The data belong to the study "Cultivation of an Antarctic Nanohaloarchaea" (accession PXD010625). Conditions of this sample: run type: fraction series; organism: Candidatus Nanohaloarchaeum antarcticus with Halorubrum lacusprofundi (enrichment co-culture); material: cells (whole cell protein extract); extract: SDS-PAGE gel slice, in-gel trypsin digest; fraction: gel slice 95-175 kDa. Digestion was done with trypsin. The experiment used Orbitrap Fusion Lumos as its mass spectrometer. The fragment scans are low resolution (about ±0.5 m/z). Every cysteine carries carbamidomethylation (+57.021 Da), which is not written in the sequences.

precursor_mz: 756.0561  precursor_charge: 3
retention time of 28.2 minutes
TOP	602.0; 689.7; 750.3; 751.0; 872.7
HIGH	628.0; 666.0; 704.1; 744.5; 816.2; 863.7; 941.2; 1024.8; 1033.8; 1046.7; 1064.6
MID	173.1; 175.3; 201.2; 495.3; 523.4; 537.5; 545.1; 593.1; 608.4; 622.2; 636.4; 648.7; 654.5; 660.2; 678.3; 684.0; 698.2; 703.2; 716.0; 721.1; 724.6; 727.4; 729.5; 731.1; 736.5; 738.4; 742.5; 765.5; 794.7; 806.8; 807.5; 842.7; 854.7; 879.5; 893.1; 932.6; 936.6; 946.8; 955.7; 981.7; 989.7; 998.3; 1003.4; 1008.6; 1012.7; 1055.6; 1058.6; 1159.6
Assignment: SIANHLEALDERNLTERER
Certainty: 0.99
Mass error: +0.1 ppm; Share of listed intensity explained: 51%; Backbone bonds with an ion: 11 of 18; Neutral mass: 2265.146 Da; Order taken from the database: L9-D10, R12-E18
Fragment matches: [(175.3, "y1+"), (537.5, "y8++"), (602.0, "y9++"), (716.0, "y11++"), (816.2, "y13++"), (872.7, "y14++"), (941.2, "y15++"), (628.0, "y15+++"), (998.3, "y16++"), (666.0, "y16+++"), (1033.8, "y17++"), (689.7, "y17+++"), (727.4, "y18+++"), (201.2, "b2+"), (523.4, "b5+"), (636.4, "b6+"), (765.5, "b7+"), (1064.6, "b10+"), (1046.7, "b18++"), (1055.6, "y8-H2O+"), (173.1, "a2+"), (608.4, "a6+"), (750.3, "precursor-H2O+++")]